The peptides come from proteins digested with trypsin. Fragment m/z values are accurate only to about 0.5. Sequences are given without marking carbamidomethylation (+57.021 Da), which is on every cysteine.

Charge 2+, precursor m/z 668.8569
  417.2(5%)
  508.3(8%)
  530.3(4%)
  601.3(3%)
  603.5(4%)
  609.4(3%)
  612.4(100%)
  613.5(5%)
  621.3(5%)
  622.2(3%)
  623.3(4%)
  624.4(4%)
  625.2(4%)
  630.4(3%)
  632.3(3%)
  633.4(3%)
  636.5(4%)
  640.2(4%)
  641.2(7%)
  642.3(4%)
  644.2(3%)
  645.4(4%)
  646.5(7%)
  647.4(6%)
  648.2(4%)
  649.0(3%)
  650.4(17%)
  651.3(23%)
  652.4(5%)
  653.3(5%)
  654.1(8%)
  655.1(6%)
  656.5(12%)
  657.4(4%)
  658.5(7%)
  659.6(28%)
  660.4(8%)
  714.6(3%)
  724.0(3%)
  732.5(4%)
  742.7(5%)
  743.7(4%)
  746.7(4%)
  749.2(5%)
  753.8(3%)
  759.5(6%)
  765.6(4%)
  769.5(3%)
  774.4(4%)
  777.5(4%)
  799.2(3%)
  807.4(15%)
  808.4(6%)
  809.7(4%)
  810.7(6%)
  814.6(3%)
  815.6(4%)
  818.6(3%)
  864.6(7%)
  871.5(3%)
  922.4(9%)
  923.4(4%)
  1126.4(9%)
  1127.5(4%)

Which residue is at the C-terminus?
Arginine (R)

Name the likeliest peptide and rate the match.
IPGFDWLGYLR
Confidence in the match: 99%

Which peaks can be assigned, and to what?
508.3 (y4), 621.3 (y5), 807.4 (y6), 922.4 (y7), 1126.4 (y9), 612.4 (y10 2+), 530.3 (b5), 659.6 (prec-H2O 2+), 808.4 (y6 M+1), 923.4 (y7 M+1), 1127.5 (y9 M+1)

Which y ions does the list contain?
y4, y5, y6, y7, y9 and y10.

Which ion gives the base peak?
The identity of the m/z 612.4 peak is y10 2+: the last 10 residues (PGFDWLGYLR), charge 2+.

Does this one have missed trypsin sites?
No site was missed.

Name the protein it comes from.
Neprilysin (A0A8W8K1L3), residues 354 to 364 (other genes whose proteins hold it: 2).